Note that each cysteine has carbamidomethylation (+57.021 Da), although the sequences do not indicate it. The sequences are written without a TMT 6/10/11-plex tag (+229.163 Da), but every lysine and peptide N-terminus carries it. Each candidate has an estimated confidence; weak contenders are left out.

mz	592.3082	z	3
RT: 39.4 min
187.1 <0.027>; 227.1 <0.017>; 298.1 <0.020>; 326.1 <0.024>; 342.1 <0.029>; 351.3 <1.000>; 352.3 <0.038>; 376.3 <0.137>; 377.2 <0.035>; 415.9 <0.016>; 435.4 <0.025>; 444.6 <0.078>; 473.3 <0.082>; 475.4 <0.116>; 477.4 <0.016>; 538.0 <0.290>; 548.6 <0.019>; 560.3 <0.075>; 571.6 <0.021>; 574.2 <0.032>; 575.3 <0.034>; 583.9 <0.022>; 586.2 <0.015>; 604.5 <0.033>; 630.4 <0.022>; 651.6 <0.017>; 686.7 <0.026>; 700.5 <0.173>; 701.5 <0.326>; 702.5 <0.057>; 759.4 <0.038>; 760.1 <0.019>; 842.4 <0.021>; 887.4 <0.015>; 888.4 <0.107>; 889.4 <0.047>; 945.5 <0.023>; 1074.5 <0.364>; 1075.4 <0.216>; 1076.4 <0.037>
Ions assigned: 351.3 [y4++], 1074.5 [b8+], 701.5 [y4+], 538.0 [b8++], 1075.4 [b8+ iso1], 700.5 [b11++], 376.3 [y1+], 475.4 [y2+], 888.4 [b6+], 473.3 [a3+ or b7++], 702.5 [y4+ iso1], 889.4 [b6+ iso1], 759.4 [b5+], 377.2 [y1+ iso1], 604.5 [y3+], 435.4 [y6-H2O++], 945.5 [b7+], 630.4 [b4+]
Call: EAAEEEGEPEVK
Est. probability: 0.99
Calculated monoisotopic mass: 1773.9038 Da | Backbone bonds with an ion: 8 of 11 | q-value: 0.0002 | Residues whose order the peaks leave open: E1-E4

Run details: The sample was obtained from Homo sapiens. Sample conditions: fraction: 2. Cleavage enzyme: trypsin. For these measurements the instrument was Orbitrap Fusion Lumos and fragmentation was done by CID. Fragment m/z values are accurate only to about 0.5.